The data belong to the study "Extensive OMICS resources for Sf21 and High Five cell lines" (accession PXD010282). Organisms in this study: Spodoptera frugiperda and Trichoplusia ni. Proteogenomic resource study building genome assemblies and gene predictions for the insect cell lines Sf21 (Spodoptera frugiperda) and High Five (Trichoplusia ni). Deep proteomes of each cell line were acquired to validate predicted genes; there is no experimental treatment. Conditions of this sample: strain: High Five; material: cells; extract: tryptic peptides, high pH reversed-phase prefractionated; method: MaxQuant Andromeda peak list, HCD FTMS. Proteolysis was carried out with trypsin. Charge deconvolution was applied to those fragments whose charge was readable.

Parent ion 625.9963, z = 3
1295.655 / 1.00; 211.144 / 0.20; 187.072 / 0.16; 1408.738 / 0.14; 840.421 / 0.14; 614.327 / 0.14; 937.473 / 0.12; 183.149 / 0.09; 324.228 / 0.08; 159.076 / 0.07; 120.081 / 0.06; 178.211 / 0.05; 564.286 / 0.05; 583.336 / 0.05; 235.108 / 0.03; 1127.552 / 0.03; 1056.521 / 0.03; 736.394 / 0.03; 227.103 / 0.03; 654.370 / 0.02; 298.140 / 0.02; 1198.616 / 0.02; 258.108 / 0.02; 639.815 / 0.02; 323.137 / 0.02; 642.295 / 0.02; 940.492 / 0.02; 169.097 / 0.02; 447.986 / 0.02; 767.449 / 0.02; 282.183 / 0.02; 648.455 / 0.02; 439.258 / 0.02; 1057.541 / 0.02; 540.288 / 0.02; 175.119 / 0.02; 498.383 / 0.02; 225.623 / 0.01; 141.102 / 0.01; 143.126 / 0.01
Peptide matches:
#1 DAAPLLPAAC[+57.0215]ELAHATVR (confidence 99%)
Elemental formula: C81H134N24O25S
Explained intensity: 73%
Cleavages seen: 11 of 17
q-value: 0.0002
Protein: DnaJ homolog subfamily C member 13 isoform X1 (LOC113505489, A0A7E5WT66)
Location: 1416-1433
Residues whose order the peaks leave open: D1-A2, P4-L5, C10-E11, H14-V17
Annotated peaks:
141.102 internal-AP-CO
159.076 a2
169.097 internal-AP
175.119 y1
183.149 internal-PL-CO
187.072 b2
211.144 internal-PL
258.108 b3
282.183 internal-APL
324.228 internal-PLL
564.286 y10^2+
583.336 y5
639.815 y12-NH3^2+
642.295 internal-PAAC[+57.0215]EL
654.370 y6
767.449 y7
1056.521 y9
1127.552 y10
1198.616 y11
1295.655 y12
1408.738 y13